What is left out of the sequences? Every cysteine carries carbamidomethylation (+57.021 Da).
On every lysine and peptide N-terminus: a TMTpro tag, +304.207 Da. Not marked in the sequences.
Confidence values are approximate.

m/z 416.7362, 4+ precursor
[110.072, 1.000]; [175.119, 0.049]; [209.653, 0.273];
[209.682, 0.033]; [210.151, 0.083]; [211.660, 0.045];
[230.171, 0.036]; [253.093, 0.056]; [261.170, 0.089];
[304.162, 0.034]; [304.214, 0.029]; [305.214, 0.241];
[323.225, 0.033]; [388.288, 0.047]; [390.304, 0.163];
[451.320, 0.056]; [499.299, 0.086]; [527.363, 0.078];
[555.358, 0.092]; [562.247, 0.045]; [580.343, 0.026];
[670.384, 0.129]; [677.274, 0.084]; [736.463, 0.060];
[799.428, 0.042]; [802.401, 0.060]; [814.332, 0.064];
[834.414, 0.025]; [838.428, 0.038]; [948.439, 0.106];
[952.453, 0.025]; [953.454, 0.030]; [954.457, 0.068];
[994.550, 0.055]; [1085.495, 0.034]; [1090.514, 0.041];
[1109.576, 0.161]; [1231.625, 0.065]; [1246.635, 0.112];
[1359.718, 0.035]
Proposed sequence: LHDEEERK
Conf.: 99%
Mods: only the fixed ones | Calculated mass: 1662.9186 Da | Matched intensity: 59% | Bond coverage: 7 of 7 | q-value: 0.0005 | Taxon: Homo sapiens | Stretches of unproven order: none
Peak assignments:
Imm-H: 110.072
int HD: 253.093
y2++: 304.214
intact tag: 305.214
a1: 390.304
y1: 451.320
a2: 527.363
b2: 555.358
b3: 670.384
y3: 736.463
b4: 799.428
y5: 994.550
y6: 1109.576
y7: 1246.635

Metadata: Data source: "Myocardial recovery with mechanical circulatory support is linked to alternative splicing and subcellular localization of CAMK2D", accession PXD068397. Species sampled: Homo sapiens. The digest was prepared with trypsin. The data come from Q Exactive HF-X. Multiply charged fragments may be listed at their singly charged m/z, since the data were charge-deconvoluted.